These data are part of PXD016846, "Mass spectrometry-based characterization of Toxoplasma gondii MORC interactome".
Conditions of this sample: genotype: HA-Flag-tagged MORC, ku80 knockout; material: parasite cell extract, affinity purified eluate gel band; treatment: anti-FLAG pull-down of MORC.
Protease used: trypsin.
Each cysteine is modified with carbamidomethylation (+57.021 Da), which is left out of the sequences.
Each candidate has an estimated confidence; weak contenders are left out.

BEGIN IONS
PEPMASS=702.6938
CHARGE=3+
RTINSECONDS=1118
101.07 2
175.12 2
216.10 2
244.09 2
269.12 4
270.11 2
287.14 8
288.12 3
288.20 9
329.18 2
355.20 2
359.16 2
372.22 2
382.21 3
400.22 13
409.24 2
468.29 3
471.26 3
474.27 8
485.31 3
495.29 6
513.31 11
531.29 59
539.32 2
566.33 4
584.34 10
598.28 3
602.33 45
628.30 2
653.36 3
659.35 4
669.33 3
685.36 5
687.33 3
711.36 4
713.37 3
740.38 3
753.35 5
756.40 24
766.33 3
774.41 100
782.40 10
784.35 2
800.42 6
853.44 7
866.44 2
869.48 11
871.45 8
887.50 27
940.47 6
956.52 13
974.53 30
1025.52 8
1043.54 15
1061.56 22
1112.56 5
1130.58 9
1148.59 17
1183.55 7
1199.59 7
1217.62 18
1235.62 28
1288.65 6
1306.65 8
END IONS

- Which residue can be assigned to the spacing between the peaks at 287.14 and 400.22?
  The gap is 113.08, which matches leucine or isoleucine (L/I), residue mass 113.08.

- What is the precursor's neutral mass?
  Neutral mass: 2105.060 Da; formula: (m/z − 1.00728) × 3.

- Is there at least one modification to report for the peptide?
  The answer is no.

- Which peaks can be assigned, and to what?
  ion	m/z
y1	175.12
y2	288.20
y4	474.27
y5	531.29
y6	602.33
y8	774.41
y9	887.50
y10	974.53
y11	1061.56
y12	1148.59
y13	1235.62
y14	1306.65
b3	287.14
b4	400.22
b5	513.31
b6	584.34
b8	800.42
b9	871.45
y7-H2O	685.36
y8-H2O	756.40
y9-H2O	869.48
y10-H2O	956.52
y11-H2O	1043.54
y12-H2O	1130.58
y13-H2O	1217.62
y14-H2O	1288.65
b3-H2O	269.12
b3-NH3	270.11
b4-H2O	382.21
b5-H2O	495.29
b6-H2O	566.33
b7-H2O	653.36
b8-H2O	782.40
b9-H2O	853.44
b10-H2O	940.47
a4	372.22
a5	485.31
internal SQ	216.10
internal GGE	244.09
internal SQL	329.18
internal ASEA	359.16
immonium Q	101.07

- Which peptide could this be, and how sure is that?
  1. ASQLLASEASSSSLATAGGELR	99%

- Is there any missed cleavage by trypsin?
  Missed sites: 0.